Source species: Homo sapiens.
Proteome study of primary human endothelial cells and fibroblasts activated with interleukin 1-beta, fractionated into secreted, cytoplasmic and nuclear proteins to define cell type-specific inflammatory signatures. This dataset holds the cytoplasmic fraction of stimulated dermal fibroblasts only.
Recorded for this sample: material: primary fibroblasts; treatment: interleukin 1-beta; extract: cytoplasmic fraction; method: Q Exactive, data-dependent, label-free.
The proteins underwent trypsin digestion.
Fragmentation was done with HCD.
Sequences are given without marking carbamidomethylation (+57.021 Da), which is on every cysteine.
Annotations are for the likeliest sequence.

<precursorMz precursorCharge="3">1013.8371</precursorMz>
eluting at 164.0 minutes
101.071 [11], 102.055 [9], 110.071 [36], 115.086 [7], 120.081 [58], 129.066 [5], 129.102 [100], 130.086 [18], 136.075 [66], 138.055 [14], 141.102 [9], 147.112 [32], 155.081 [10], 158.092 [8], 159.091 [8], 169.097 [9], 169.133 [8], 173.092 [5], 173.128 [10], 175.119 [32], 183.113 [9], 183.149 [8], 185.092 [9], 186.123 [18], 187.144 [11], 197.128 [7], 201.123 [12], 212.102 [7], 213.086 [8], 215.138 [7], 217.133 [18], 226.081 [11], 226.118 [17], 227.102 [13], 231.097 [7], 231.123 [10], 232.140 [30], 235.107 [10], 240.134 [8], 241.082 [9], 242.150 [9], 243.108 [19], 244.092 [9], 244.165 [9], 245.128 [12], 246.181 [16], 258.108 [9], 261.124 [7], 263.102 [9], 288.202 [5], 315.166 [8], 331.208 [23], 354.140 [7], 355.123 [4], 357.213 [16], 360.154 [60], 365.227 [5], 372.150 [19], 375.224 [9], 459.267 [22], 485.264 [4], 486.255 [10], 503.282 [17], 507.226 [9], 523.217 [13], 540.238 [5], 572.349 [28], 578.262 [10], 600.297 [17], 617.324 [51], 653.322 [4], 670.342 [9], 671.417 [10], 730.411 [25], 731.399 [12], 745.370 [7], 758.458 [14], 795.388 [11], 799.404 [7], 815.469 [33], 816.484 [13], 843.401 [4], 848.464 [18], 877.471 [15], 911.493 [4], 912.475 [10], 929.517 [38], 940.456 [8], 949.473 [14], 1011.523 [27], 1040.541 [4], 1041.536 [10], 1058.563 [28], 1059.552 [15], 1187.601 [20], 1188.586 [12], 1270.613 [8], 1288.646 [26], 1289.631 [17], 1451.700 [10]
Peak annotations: {"y1": 175.119, "y2": 232.140, "y3": 331.208, "y4": 459.267, "y5": 572.349, "y6": 671.417, "y7": 758.458, "y8": 815.469, "y9": 929.517, "y10": 1058.563, "y11": 1187.601, "y12": 1288.646, "y13": 1451.700, "b3": 365.227, "b8": 848.464, "b9": 1011.523, "y1-17": 158.092, "y9-18": 911.493, "y9-17": 912.475, "y10-18": 1040.541, "y10-17": 1041.536, "GSVL internal": 357.213, "PFD internal": 360.154, "PFDF internal": 507.226, "YPFD internal": 523.217, "PFDFA internal": 578.262, "Imm-Q": 101.071, "Imm-E": 102.055, "Imm-H": 110.071, "Imm-F": 120.081, "Imm-Y": 136.075}
Interpretation: KHVGPETVYPFDFAYTEENGSVLQVGR
Confidence in the match: high, 99%
Chemical formula: C138H203N35O43
Cleavages seen: 16 of 26
Species: Homo sapiens
Measured neutral mass: 3038.489 Da